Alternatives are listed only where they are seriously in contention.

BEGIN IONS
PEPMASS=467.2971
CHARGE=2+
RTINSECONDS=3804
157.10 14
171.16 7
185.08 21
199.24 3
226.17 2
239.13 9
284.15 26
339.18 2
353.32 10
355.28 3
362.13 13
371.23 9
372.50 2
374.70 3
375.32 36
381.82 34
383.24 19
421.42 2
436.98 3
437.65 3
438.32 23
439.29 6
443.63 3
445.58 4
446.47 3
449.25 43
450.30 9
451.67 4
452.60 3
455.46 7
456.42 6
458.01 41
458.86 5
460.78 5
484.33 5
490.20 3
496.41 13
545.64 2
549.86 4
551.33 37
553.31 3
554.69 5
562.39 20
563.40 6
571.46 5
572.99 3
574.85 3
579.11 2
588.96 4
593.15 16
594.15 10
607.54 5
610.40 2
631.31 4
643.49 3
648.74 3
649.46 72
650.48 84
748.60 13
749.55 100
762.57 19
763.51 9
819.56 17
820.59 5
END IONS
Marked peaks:
438.32	y_4
551.33	y_5
650.48	y_6
749.55	y_7
375.32	y_7^2+
185.08	b_2
284.15	b_3
383.24	b_4
496.41	b_5
593.15	b_6
157.10	a_2
458.01	precursor-H2O^2+
439.29	y_4 iso1
Rank 1: AIVVIPEGK[Label:13C(6)15N(2)] (prob. 98%)
Modifications: a heavy SILAC label on K9 | Chemical formula: C37[13C]6H76N8[15N]2O12 | Theoretical neutral mass: 932.5786 Da | Intensity explained: 51% | Order not shown by the fragments: A1-I2, E7-K9

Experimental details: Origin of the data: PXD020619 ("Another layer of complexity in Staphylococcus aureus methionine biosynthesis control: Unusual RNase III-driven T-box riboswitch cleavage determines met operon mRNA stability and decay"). Material from Staphylococcus aureus subsp. aureus str. Newman was analysed. The protease used was trypsin. Ions fragmented via CID. Fragment tolerance: 0.5 m/z.